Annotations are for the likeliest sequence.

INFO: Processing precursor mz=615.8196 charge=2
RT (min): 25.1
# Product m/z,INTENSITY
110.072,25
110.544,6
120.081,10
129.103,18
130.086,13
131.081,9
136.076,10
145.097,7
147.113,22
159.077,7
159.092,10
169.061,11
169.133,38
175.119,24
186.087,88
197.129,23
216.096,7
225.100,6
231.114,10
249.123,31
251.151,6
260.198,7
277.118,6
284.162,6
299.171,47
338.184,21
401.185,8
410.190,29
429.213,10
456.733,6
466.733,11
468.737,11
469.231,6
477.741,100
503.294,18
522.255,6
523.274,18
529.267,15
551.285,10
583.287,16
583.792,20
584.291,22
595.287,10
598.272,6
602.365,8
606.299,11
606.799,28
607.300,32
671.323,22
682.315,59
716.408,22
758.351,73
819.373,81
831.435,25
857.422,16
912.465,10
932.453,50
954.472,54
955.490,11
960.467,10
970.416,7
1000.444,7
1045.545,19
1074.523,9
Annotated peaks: y1 +R 175.119, y2 +Y 338.184, y4 +QE 595.287, y5 +S 682.315, y6 +H 819.373, y6++ 410.190, y7 +L 932.453, y7++ 466.733, y8 +I 1045.545, y8++ 523.274, b2 +GQ 186.087, b3 +I 299.171, y6-H2O++ 401.185, b2-NH3 169.061, prec-NH3++ 607.300, internal-SQ 216.096, internal-HS 225.100, internal-LH 251.151, H immonium 110.072, Y immonium 136.076
Candidate: GQILHSQEYR
Chance of being right: 99%
Modifications: none
Elemental formula: C53H83N17O17
Calculated mass: 1229.6153 Da
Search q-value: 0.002
Protein's organism: Rattus norvegicus

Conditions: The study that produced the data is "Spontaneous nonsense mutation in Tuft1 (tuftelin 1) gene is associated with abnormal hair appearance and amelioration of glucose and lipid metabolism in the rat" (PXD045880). The sample under study is from Rattus norvegicus. Experimental condition: strain: BXH6 recombinant inbred; material: liver; genotype: wild type. The proteins were cleaved with trypsin. The peptide ions were fragmented by HCD; the mass spectrometer was Orbitrap Exploris 480.